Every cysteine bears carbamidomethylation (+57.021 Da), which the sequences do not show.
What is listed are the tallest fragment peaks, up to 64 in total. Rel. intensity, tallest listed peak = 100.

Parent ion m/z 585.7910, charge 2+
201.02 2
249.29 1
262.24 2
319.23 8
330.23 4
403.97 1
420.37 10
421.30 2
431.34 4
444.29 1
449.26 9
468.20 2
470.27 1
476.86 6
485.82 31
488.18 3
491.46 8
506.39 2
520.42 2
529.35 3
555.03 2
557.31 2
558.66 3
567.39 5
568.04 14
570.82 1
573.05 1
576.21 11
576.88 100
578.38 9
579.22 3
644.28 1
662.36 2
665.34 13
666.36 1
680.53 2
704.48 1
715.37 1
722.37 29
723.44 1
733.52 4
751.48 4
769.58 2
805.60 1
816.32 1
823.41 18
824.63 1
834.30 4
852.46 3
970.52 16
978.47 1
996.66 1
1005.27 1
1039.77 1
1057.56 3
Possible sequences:
* ISFTGSSATGSR, 0.99
Molecular formula: C48H79N15O19 | Calculated monoisotopic mass: 1169.5677 Da | Matched intensity: 80%
Fragment matches:
201.02 2 none
249.29 1 none
262.24 2 y2
319.23 8 y3
330.23 4 b3-H2O
403.97 1 none
420.37 10 y4
421.30 2 none
431.34 4 b4-H2O
444.29 1 none
449.26 9 b4
468.20 2 none
470.27 1 none
476.86 6 y10-H2O^2
485.82 31 y10^2
488.18 3 b5-H2O
491.46 8 y5
506.39 2 none
520.42 2 none
529.35 3 y11^2
555.03 2 none
557.31 2 none
558.66 3 none
567.39 5 none
568.04 14 none
570.82 1 none
573.05 1 none
576.21 11 none
576.88 100 p-H2O^2
578.38 9 y6
579.22 3 y6 iso1
644.28 1 none
662.36 2 b7-H2O
665.34 13 y7
666.36 1 y7 iso1
680.53 2 none
704.48 1 none
715.37 1 none
722.37 29 y8
723.44 1 none
733.52 4 b8-H2O
751.48 4 b8
769.58 2 none
805.60 1 none
816.32 1 none
823.41 18 y9
824.63 1 none
834.30 4 none
852.46 3 b9
970.52 16 y10
978.47 1 none
996.66 1 none
1005.27 1 none
1039.77 1 none
1057.56 3 y11

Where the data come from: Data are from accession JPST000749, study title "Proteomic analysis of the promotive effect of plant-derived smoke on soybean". Conditions of this sample: organism: Glycine max (soybean). The digest was prepared with trypsin. Measurements were performed with LTQ Orbitrap as the instrument. Fragments were measured at unit resolution, so match them within 0.5 m/z.